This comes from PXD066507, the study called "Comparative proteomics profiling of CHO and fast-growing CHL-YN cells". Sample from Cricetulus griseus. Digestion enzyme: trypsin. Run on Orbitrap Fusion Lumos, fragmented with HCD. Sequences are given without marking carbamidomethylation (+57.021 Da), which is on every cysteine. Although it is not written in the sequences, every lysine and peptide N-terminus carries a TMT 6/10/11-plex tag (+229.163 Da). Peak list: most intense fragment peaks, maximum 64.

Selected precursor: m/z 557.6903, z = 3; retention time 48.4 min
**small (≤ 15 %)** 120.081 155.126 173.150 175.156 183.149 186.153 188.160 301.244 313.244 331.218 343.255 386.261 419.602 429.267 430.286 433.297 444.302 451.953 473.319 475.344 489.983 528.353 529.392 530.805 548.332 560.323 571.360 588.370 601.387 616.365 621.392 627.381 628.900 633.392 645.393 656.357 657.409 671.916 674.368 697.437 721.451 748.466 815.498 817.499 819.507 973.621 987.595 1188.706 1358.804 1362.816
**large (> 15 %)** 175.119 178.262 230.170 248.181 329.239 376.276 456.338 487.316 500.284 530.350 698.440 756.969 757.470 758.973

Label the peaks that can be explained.
376.28 → y1
433.30 → y2
530.35 → y3
601.39 → y4
698.44 → y5
528.35 → y6++
621.39 → y7++
671.92 → y8++
329.24 → b1
430.29 → b2
616.37 → b3
973.62 → b4
487.32 → b4++
571.36 → b6++
301.24 → a1
588.37 → a3
627.38 → internal TWK-H2O
645.39 → internal TWK
230.17 → tag ion

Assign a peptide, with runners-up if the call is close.
VTWKPAPGK
Estimated confidence: 99%

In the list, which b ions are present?
b1, b2, b3, b4 and b6.

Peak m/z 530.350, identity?
Ion: y3. m/z: 530.350. Corresponds to the last 3 residues (PGK), charge 1+.

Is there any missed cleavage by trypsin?
No.